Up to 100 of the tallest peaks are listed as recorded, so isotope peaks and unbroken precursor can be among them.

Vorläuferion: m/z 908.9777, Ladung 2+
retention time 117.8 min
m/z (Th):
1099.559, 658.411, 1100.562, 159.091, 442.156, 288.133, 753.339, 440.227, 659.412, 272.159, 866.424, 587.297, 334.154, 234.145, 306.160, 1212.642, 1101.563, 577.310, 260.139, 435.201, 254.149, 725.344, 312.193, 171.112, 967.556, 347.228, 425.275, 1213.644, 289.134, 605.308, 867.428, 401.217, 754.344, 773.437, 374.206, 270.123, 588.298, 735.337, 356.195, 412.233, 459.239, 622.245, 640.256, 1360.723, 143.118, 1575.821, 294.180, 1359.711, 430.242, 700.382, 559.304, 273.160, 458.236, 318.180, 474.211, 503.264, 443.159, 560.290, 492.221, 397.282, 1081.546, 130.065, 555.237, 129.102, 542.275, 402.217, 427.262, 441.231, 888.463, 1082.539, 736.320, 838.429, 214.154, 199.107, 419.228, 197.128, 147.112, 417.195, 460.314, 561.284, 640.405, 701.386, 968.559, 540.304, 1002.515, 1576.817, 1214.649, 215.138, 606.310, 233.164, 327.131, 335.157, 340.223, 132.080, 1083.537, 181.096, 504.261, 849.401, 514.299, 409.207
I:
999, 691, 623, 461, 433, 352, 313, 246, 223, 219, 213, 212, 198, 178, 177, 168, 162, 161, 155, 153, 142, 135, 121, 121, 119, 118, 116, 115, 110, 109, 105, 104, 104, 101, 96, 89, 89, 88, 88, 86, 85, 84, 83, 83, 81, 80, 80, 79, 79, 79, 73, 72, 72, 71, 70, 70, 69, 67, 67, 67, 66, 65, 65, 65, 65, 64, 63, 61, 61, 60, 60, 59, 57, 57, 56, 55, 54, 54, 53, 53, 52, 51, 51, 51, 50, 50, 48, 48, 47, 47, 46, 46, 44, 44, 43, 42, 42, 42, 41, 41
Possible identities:
#1 GLTWFIPNDDPTLISK, 99%
Mods: none; Molecular formula: C85H129N19O25; Theoretical neutral mass: 1815.9407 Da; Cleavages seen: 13 of 15; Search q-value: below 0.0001
Interpreted peaks:
129.10: y1-H2O+
143.12: a2+
147.11: y1+
159.09: W immonium
171.11: b2+
181.10: internal-PT-H2O
197.13: internal-LT-H2O
199.11: internal-PT
215.14: internal-LT
234.15: y2+
254.15: b3-H2O+
260.14: internal-TW-CO
270.12: internal-TW-H2O
272.16: b3+
273.16: b3+ isotope
288.13: internal-TW
289.13: internal-TW isotope
294.18: internal-PTL-H2O
306.16: internal-WF-CO
312.19: internal-PTL
327.13: internal-PND
334.15: internal-WF
335.16: internal-WF isotope
347.23: y3+
401.22: internal-LTW
425.28: internal-PTLI
430.24: a4+
435.20: internal-TWF
440.23: b4-H2O+
441.23: b4-H2O+ isotope
442.16: internal-PNDD
443.16: internal-PNDD isotope
458.24: b4+
460.31: y4+
577.31: a5+
587.30: b5-H2O+
588.30: b5-H2O+ isotope
605.31: b5+
606.31: b5+ isotope
640.26: internal-PNDDPT
640.41: y6-H2O+
658.41: y6+
659.41: y6+ isotope
700.38: b6-H2O+
701.39: b6-H2O+ isotope
773.44: y7+
888.46: y8+
1002.52: y9+
1081.55: y10-H2O+
1099.56: y10+
1100.56: y10+ isotope
1101.56: y10+ 2nd isotope
1212.64: y11+
1213.64: y11+ isotope
1214.65: y11+ 2nd isotope
1359.71: y12+
1360.72: y12+ isotope

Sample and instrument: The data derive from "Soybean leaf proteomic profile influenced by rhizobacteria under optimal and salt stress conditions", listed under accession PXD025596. The origin of the sample is Glycine max. Soybean seeds were inoculated with the rhizobacteria Rhizobium sp. SL42, Hydrogenophaga sp. SL48, or both, with or without Bradyrhizobium japonicum, and grown under optimal or 150 mM NaCl conditions. Leaf proteomes were compared between inoculated and control plants to study growth promotion and salt stress responses. Experimental condition: material: leaf; setting: growth chamber, vermiculite; time: 28 days after planting. enzyme=trypsin. Instrument for these spectra: Q Exactive HF.